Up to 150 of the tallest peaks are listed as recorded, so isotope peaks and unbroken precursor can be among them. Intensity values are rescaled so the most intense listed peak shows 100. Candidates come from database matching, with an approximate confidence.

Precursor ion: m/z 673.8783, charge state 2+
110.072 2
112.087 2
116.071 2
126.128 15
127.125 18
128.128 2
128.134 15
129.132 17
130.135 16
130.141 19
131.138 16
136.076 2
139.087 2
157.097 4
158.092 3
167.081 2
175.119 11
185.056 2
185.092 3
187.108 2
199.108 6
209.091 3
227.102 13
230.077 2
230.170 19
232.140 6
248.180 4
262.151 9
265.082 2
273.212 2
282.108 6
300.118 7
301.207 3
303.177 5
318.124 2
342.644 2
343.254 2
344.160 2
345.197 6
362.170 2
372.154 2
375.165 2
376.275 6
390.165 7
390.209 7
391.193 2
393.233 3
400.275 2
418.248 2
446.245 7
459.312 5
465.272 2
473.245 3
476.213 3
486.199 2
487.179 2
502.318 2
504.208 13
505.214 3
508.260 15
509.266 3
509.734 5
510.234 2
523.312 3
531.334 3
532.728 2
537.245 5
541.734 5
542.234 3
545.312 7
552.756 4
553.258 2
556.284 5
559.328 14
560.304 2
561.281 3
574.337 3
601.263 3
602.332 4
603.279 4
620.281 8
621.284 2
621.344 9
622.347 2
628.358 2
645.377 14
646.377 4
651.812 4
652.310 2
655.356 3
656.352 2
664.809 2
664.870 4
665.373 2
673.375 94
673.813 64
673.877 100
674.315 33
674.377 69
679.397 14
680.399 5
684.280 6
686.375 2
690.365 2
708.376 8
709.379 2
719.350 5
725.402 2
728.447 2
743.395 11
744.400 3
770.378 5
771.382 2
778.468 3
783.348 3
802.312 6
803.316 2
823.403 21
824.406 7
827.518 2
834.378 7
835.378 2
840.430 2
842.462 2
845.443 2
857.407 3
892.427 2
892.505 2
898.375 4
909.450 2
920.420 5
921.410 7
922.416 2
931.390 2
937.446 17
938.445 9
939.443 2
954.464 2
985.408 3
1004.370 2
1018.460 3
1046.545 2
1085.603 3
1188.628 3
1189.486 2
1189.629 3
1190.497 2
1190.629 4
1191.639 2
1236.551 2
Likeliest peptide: (tmt)-AVNTIVEESR
Estimated probability: 75%
Observed mass: 1345.742 Da
Interpreted peaks: 112.087 imm(R-NH3), 126.128 tag reporter, 127.125 tag reporter, 128.128 tag reporter, 128.134 tag reporter, 129.132 tag reporter, 130.135 tag reporter, 130.141 tag reporter, 131.138 tag reporter, 158.092 y1-NH3, 175.119 y1, 230.170 whole tag, 262.151 y2, 273.212 a1, 301.207 b1, 391.193 y3, 400.275 b2, 664.870 precursor-H2O++, 665.373 precursor-H2O++ isotope, 673.877 precursor++, 674.377 precursor++ isotope, 728.447 b5, 827.518 b6, 1046.545 y9, 1085.603 b8

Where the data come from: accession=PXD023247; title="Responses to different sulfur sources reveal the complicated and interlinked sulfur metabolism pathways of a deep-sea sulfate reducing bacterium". The biological material was derived from Oceanidesulfovibrio marinus. Recorded for this sample: run type: fraction series; strain: CS1; material: cells. Proteolytic enzyme: trypsin. Recorded with HCD fragmentation (instrument: Q Exactive Plus).